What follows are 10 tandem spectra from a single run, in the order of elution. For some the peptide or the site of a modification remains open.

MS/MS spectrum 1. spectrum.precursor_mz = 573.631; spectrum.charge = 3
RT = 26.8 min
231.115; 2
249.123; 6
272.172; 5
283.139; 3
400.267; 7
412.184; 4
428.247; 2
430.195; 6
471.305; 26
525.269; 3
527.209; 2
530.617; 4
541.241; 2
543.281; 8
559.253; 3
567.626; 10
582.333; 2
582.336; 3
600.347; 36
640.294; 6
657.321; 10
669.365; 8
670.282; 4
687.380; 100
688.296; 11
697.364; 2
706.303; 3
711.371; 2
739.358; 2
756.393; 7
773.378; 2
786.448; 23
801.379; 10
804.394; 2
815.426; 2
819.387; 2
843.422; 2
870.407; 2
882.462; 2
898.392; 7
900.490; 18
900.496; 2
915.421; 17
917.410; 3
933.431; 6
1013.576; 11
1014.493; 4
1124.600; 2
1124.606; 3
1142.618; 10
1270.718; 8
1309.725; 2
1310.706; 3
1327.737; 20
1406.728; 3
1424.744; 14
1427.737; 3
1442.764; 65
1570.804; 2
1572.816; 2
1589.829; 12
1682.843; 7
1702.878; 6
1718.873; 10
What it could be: {"EFN(deam)GKELNVSEAKPR": "highly likely"}
PTMs: deamidation on N3 | Protein match: RNA-binding protein (D1631_10345, A0A3M7TI25) | Residues whose order the peaks leave open: P14-R15
Identified fragments:
ion	m/z
y2 +PR	272.172
y3 +K	400.267
y4 +A	471.305
y5 +E	600.347
y6 +S	687.380
y7 +V	786.448
y8 +N	900.490
y9 +L	1013.576
y10 +E	1142.618
y11 +K	1270.718
y12 +G	1327.737
y13 +N(deam)	1442.764
y14 +F	1589.829
y14^3	530.617
b6	706.303
b7 +L	819.387
b8 +N	933.431
y5-H2O	582.336
y6-H2O	669.365
y10-H2O	1124.606
y12-H2O	1309.725
y12-NH3	1310.706
y13-H2O	1424.744
y14-NH3	1572.816
b5-H2O	559.253
b6-H2O	688.296
b7-H2O	801.379
b8-H2O	915.421
b9-H2O	1014.493
a2	249.123
prec-H2O^3	567.626
prec	1718.873
int(GKEL)	428.247
int(N(deam)GKE)	430.195

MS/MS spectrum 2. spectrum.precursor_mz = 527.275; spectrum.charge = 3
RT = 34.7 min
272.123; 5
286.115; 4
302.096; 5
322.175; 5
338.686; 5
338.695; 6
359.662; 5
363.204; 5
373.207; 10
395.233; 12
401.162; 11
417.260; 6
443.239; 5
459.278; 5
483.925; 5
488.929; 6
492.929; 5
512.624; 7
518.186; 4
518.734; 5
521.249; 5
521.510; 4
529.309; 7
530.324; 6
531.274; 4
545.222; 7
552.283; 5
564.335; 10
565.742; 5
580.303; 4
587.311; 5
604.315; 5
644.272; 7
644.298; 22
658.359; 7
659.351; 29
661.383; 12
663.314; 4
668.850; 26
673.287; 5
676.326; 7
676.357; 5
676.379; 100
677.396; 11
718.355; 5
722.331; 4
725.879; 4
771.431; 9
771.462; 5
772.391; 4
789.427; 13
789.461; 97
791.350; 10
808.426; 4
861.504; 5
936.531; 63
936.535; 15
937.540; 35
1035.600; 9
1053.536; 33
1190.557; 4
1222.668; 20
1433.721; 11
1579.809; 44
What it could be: {"DKDGQ(deam)VFLFRPEK": "highly likely"}
PTMs: deamidation on Q5 | Residues whose order the peaks leave open: D1-K2, D3-Q5, P11-E12
Identified fragments:
ion	m/z
y3 +PEK	373.207
y4 +R	529.309
y5 +F	676.379
y5^2	338.695
y6 +L	789.461
y6^2	395.233
y7 +F	936.531
y8 +V	1035.600
y11^2 +DGQ(deam)	668.850
b5	545.222
b6 +V	644.298
b7 +F	791.350
b10^2 +LFR	604.315
b12 +PE	1433.721
y5-H2O	658.359
y5-NH3	659.351
y6-H2O	771.462
prec	1579.809
int(DGQ(deam))	302.096
int(LFR)	417.260
y7 13C	937.540

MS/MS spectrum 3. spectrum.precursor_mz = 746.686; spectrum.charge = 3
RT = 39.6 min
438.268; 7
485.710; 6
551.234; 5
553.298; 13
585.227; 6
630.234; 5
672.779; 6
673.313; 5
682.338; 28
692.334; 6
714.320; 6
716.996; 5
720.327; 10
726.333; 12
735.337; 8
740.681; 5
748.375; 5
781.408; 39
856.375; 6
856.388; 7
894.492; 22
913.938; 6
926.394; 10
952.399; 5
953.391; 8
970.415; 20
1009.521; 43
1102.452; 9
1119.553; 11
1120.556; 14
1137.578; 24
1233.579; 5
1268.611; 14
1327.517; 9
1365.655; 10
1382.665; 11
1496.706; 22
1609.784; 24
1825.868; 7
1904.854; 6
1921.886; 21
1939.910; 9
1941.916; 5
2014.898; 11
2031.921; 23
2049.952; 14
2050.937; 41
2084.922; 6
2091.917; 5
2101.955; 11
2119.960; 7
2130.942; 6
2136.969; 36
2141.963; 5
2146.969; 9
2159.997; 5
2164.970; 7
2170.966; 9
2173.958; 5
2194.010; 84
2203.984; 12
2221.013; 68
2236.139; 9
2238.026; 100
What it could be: no confident match

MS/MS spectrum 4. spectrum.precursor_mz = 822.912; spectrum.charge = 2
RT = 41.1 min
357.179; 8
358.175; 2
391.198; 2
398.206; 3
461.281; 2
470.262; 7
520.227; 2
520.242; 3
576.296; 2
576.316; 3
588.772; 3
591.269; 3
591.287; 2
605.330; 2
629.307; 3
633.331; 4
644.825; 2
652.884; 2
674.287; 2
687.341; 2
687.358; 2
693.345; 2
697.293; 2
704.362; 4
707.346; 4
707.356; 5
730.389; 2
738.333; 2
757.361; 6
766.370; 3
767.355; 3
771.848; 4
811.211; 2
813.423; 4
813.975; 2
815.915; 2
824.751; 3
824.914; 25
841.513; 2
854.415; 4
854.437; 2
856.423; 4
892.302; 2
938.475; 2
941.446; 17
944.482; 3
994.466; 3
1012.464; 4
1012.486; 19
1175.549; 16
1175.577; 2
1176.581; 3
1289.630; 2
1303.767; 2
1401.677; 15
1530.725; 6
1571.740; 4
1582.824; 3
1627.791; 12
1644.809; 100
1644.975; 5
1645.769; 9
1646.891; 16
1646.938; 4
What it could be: {"IQ(deam)NLYASFMDTGKR": "about even", "IQN(deam)LYASFMDTGKR": "less likely"}
Localization is not certain.
Identified fragments (best match):
ion	m/z
y4	461.281
y5 +D	576.316
y6 +M	707.346
y7 +F	854.415
y8 +S	941.446
y9 +A	1012.486
y10 +Y	1175.549
y11^2 +L	644.825
y13^2 +Q(deam)N	766.370
b3 +IQ(deam)N	357.179
b4 +L	470.262
b5 +Y	633.331
b6 +A	704.362
b8 +SF	938.475
y9-H2O	994.466
y13-H2O^2	757.361
b6-NH3	687.341
a5	605.330
prec	1644.809
int(NLY)	391.198
int(Q(deam)NLY)	520.242

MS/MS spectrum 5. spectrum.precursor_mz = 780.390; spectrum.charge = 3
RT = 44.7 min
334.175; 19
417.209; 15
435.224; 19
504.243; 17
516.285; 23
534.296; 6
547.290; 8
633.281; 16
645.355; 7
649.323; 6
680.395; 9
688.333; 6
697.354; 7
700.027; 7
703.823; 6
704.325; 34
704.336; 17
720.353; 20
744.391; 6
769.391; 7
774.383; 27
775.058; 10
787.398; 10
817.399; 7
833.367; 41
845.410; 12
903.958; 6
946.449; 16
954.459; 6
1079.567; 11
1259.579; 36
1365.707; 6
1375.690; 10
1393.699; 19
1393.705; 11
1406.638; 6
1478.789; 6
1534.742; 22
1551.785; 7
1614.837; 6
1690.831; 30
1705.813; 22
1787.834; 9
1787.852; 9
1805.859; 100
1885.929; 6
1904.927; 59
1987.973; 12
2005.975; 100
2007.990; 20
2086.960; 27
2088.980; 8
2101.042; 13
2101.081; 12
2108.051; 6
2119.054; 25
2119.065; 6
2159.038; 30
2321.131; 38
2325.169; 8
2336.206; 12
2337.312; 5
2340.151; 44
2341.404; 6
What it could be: {"GYLTVDGVKFPSEIEAEGN(deam)GQK": "more likely than not", "GYLTVDGVKFPSEIEAEGNGQ(deam)K": "less likely"}
Localization is not certain.
Identified fragments (best match):
ion	m/z
y5	504.243
y6 +E	633.281
y7 +A	704.325
y8 +E	833.367
y9 +I	946.449
y12 +PSE	1259.579
y13 +F	1406.638
y13^2	703.823
y14 +K	1534.742
y15^2 +V	817.399
y16 +G	1690.831
y17 +D	1805.859
y18 +V	1904.927
y19 +T	2005.975
y20 +L	2119.054
b3 +GYL	334.175
b4 +T	435.224
b5 +V	534.296
b6 +D	649.323
b13	1393.699
b13^2	697.354
y17-H2O	1787.852
y19-H2O	1987.973
y20-H2O	2101.042
b4-H2O	417.209
b5-H2O	516.285
b7-H2O	688.333
b8-H2O	787.398
b13-H2O	1375.690
a13	1365.707
prec-H2O^3	774.383

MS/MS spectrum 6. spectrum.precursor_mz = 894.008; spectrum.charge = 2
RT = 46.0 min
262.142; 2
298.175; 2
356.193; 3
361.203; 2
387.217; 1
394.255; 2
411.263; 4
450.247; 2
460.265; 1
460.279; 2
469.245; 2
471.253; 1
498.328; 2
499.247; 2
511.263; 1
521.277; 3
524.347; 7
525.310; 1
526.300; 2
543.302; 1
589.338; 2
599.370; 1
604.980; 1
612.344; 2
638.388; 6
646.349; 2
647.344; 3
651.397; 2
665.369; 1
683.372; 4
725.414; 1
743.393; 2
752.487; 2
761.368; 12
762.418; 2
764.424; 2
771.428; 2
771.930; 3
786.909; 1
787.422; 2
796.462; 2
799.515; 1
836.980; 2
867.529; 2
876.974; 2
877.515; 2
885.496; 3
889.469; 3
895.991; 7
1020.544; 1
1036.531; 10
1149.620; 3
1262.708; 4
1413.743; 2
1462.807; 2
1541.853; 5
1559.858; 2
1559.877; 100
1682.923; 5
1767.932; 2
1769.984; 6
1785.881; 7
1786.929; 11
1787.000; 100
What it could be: {"NIPTVLIFKN(deam)GEVVDK": "almost certain"}
PTMs: deamidation on N10 | Protein match: Thioredoxin (trxA, A0A3M7L998) | Residues whose order the peaks leave open: T4-V5, G11-E12, D15-K16
Identified fragments:
ion	m/z
y2 +DK	262.142
y3 +V	361.203
y4 +V	460.279
y6 +GE	646.349
y7 +N(deam)	761.368
y8 +K	889.469
y9 +F	1036.531
y10 +I	1149.620
y11 +L	1262.708
y13 +TV	1462.807
y14 +P	1559.877
y15^2 +I	836.980
b5	525.310
b6 +L	638.388
y14-H2O	1541.853
y14-H2O^2	771.428
y14-NH3^2	771.930
prec-NH3^2	885.496
prec	1787.000
int(IPTV)	411.263
int(PTVLI)	524.347

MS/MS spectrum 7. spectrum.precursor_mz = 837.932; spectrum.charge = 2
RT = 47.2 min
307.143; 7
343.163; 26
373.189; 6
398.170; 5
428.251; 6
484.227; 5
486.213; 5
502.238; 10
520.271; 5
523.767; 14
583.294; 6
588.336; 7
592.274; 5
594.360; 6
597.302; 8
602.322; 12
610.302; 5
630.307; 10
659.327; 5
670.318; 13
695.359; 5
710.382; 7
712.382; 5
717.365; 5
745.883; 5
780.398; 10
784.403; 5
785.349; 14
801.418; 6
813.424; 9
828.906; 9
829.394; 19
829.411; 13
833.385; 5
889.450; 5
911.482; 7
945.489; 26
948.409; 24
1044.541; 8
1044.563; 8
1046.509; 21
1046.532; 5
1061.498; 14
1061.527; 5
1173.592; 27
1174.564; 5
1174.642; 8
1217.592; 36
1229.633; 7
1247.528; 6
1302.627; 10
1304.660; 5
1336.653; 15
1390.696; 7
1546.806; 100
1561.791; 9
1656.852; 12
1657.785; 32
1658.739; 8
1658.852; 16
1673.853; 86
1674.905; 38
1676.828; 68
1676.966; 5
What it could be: {"GAPLYEVDIEQLQ(deam)AK": "about even", "GAPLYEVDIEQ(deam)LQAK": "about even"}
Localization is not certain.
Protein match: T9SS C-terminal target domain-containing protein (D1632_00030, A0A3M7LGI3)
Identified fragments (best match):
ion	m/z
y5	588.336
y6 +E	717.365
y8 +DI	945.489
y9 +V	1044.563
y10 +E	1173.592
y11 +Y	1336.653
y13 +PL	1546.806
y7-NH3	813.424
prec-NH3^2	829.411
int(PLYEV)	602.322

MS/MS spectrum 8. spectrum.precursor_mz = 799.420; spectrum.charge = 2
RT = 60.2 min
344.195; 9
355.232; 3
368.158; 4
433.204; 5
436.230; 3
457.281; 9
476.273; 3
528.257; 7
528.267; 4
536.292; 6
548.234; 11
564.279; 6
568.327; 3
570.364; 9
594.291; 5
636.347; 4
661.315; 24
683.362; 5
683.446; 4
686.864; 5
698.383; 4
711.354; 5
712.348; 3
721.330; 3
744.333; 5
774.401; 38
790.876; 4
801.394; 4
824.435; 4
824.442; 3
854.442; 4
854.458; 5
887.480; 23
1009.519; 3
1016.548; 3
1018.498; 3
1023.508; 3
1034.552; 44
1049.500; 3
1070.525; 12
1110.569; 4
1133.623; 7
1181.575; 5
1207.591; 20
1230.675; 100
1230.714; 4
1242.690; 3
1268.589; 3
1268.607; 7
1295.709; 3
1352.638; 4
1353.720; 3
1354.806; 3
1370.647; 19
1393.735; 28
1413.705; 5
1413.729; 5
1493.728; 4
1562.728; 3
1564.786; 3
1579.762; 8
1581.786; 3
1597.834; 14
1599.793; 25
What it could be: {"FGYPVFIILDNN(deam)GK": "highly likely", "FGYPVFIILDN(deam)NGK": "less likely"}
Localization is not certain.
PTMs: deamidation on N12 | Residues whose order the peaks leave open: F1-G2, N11-K14
Identified fragments (best match):
ion	m/z
y4	433.204
y5 +D	548.234
y6 +L	661.315
y7 +I	774.401
y8 +I	887.480
y9 +F	1034.552
y10 +V	1133.623
y11 +P	1230.675
y12 +Y	1393.735
b3 +FGY	368.158
b5 +PV	564.279
b6 +F	711.354
b7 +I	824.435
y9-H2O	1016.548
prec	1597.834
int(PVF)	344.195
int(PVFI)	457.281
int(PVFII)	570.364
int(PVFIIL)	683.446

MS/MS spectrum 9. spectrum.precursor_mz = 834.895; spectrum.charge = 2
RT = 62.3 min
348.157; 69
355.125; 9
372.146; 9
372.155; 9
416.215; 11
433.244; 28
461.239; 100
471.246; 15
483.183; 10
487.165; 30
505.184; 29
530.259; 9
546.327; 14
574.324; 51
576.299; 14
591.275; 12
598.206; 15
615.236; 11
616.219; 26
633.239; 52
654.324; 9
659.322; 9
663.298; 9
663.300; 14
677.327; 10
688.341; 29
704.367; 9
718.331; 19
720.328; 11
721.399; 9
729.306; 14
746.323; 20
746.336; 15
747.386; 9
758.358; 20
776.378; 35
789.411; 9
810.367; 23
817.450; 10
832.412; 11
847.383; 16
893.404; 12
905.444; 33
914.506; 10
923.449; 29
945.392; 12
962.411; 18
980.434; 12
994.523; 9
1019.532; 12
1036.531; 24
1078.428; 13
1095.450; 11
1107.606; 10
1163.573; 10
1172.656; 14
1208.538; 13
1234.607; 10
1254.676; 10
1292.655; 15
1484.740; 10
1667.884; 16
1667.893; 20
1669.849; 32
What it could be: {"AFEIIDSFLQQN(deam)EN": "about even", "AFEIIDSFLQQNEN(deam)": "less likely", "AFEIIDSFLQQ(deam)NEN": "less likely"}
Localization is not certain.
Protein match: DUF2007 domain-containing protein (D1631_10635, A0A3M7LET1)
Identified fragments (best match):
ion	m/z
y4	505.184
y5 +Q	633.239
y6 +L	746.336
y7 +F	893.404
y8 +S	980.434
y9 +D	1095.450
y10 +I	1208.538
b3 +AFE	348.157
b4 +I	461.239
b5 +I	574.324
b7 +DS	776.378
b8 +F	923.449
b9 +L	1036.531
b11 +QQ	1292.655
y5-H2O	615.236
y5-NH3	616.219
y6-NH3	729.306
y8-H2O	962.411
y9-NH3	1078.428
b7-H2O	758.358
b8-H2O	905.444
a4	433.244
a5	546.327
int(EIID)	471.246

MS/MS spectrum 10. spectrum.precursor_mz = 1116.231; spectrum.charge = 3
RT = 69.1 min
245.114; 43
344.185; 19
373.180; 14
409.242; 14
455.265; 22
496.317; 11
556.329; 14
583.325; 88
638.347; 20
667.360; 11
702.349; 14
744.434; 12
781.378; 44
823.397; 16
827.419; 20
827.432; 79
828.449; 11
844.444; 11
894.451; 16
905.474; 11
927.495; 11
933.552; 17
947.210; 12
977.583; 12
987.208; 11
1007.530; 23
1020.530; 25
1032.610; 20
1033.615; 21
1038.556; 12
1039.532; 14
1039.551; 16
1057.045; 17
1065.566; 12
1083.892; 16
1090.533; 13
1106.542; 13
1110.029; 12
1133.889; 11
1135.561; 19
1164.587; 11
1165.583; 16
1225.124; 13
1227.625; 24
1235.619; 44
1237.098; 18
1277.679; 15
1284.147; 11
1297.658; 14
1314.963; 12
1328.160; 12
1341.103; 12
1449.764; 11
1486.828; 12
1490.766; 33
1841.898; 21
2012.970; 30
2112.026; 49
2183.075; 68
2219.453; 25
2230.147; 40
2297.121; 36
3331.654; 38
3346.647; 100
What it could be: {"AVNGLGAEMVAGHSLGEFSALVANGVLSFDDGLK via the M+1 peak": "about even", "AVN(deam)GLGAEMVAGHSLGEFSALVANGVLSFDDGLK": "less likely"}
Either deamidation, or the instrument picked a heavier isotope.
Identified fragments (best match):
ion	m/z
y7	781.378
y8 +L	894.451
y11 +NGV	1164.587
y12 +A	1235.619
b5	455.265
b7 +GA	583.325
y11 13C	1165.583

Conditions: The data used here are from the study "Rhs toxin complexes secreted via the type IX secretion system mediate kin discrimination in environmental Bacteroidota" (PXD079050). The sample is from Chryseobacterium nematophagum. Recorded for this sample: material: culture supernatant (secreted proteins); time: overnight culture; extract: TCA precipitation. The proteins were cleaved with trypsin. Which instrument? timsTOF HT.